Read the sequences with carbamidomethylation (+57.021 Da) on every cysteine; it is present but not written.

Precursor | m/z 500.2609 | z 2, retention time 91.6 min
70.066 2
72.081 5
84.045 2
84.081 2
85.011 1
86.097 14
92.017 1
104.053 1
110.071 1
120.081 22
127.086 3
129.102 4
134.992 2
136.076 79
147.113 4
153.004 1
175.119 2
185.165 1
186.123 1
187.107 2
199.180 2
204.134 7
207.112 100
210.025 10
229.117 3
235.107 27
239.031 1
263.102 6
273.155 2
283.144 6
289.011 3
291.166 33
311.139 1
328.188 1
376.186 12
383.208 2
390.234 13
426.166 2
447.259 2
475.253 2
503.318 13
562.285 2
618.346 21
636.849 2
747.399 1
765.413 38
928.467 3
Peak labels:
147.113 → y(1)
204.134 → y(2)
291.166 → y(3)
390.234 → y(4)
503.318 → y(5)
618.346 → y(6)
765.413 → y(7)
383.208 → y(7)^2+
235.107 → b(2)
129.102 → y(1)-18
186.123 → y(2)-18
187.107 → y(2)-17
273.155 → y(3)-18
747.399 → y(7)-18
207.112 → a(2)
229.117 → DL internal
263.102 → FD internal
283.144 → YF-28 internal
311.139 → YF internal
328.188 → DLV internal
376.186 → FDL internal
426.166 → YFD internal
475.253 → FDLV internal
72.081 → imm V
84.081 → imm K-17
86.097 → imm L/I
120.081 → imm F
136.076 → imm Y
Rank 1: AYFDLVSGK
Reliability: 0.99
Modifications: none
Share of listed intensity explained: 91%
Cleavages seen: 7 of 8
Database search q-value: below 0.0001
Protein: Branched-chain-amino-acid aminotransferase (ilvE, O86428)
Species: Pseudomonas aeruginosa
Precursor neutral mass: 998.507 Da

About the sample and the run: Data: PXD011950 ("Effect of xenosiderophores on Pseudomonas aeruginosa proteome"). The sample was obtained from Pseudomonas aeruginosa PAO1. Experimental condition: strain: PAO1; material: cell lysate; medium: iron-starvation medium. Cleavage enzyme: trypsin. Analysis was carried out on Q Exactive.